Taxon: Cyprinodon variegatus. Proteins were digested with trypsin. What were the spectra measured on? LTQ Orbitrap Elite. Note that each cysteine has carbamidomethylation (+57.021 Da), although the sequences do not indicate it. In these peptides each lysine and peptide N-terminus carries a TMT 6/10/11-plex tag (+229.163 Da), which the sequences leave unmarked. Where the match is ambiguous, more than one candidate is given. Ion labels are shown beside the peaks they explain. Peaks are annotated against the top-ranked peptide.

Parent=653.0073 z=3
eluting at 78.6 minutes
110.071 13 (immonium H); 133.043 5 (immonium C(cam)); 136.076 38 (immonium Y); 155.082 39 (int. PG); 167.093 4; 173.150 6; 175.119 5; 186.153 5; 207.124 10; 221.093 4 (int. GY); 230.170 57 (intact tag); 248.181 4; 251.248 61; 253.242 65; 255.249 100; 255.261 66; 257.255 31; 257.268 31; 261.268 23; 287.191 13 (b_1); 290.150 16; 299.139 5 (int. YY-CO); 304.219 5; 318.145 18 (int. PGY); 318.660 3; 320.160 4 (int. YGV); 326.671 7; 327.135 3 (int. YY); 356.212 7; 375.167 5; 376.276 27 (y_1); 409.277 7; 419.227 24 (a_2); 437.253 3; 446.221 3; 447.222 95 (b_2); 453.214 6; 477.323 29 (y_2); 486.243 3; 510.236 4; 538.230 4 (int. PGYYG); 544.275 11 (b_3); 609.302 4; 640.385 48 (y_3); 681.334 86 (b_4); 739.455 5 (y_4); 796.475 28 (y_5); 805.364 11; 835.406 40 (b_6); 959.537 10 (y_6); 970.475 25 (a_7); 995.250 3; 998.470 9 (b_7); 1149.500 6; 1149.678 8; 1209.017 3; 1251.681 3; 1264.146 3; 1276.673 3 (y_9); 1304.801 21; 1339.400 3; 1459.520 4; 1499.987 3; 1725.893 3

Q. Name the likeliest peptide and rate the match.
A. GCPHPGYYGVYTK (very high, 99%)

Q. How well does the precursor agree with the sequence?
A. From the calculated m/z, 653.0063, an error of +1.6 ppm follows.